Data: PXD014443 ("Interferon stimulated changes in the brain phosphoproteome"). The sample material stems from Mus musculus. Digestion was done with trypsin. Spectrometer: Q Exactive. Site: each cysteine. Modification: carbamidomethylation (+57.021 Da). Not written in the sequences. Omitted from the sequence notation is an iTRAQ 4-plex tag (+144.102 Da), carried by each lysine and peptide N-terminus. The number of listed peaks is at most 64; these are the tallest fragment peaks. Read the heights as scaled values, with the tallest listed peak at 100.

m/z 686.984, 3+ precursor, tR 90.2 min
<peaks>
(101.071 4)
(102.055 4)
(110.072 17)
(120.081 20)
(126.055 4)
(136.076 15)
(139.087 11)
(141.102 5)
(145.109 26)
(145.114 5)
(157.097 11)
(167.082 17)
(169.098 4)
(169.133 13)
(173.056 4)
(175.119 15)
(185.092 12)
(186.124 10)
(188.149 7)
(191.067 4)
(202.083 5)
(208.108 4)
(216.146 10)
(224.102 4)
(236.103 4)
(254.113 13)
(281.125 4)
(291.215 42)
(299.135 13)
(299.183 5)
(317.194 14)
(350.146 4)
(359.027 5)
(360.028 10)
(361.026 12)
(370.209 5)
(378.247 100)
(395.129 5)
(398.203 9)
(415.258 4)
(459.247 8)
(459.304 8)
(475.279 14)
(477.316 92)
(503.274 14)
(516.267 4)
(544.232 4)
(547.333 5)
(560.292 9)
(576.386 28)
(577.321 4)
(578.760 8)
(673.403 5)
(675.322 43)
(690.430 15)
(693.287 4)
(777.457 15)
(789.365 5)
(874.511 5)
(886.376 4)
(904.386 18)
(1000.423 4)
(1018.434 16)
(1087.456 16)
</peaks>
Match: ATWGDGGDNS(ph)PSNVVSK
How sure: 99%
Elemental formula: C78[13C]6H132N23[15N]2O33P | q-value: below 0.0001 | Source protein: Synaptosomal-associated protein 23 (Snap23, O09044) | Protein's organism: Mus musculus | Measured neutral mass: 2057.930 Da | Residues whose order the peaks leave open: none
Explained peaks:
<peaks>
(101.071 4) (?)
(102.055 4) (?)
(110.072 17) (?)
(120.081 20) (?)
(126.055 4) (?)
(136.076 15) (?)
(139.087 11) (?)
(141.102 5) (?)
(145.109 26) (whole tag)
(145.114 5) (?)
(157.097 11) (internal PS-CO)
(167.082 17) (internal PS-H2O)
(169.098 4) (?)
(169.133 13) (?)
(173.056 4) (internal GD)
(175.119 15) (?)
(185.092 12) (internal PS)
(186.124 10) (?)
(188.149 7) (a1)
(191.067 4) (?)
(202.083 5) (internal SN)
(208.108 4) (?)
(216.146 10) (b1)
(224.102 4) (?)
(236.103 4) (?)
(254.113 13) (?)
(281.125 4) (internal PSN-H2O)
(291.215 42) (y1)
(299.135 13) (internal PSN)
(299.183 5) (b2-H2O)
(317.194 14) (b2)
(350.146 4) (?)
(359.027 5) (?)
(360.028 10) (?)
(361.026 12) (?)
(370.209 5) (?)
(378.247 100) (y2)
(395.129 5) (?)
(398.203 9) (internal PSNV)
(415.258 4) (?)
(459.247 8) (?)
(459.304 8) (y3-H2O)
(475.279 14) (a3)
(477.316 92) (y3)
(503.274 14) (b3)
(516.267 4) (?)
(544.232 4) (?)
(547.333 5) (?)
(560.292 9) (b4)
(576.386 28) (y4)
(577.321 4) (?)
(578.760 8) (?)
(673.403 5) (y5-NH3)
(675.322 43) (b5)
(690.430 15) (y5)
(693.287 4) (?)
(777.457 15) (y6)
(789.365 5) (b7)
(874.511 5) (y7)
(886.376 4) (b8-H2O)
(904.386 18) (b8)
(1000.423 4) (b9-H2O)
(1018.434 16) (b9)
(1087.456 16) (b10-H3PO4)
</peaks>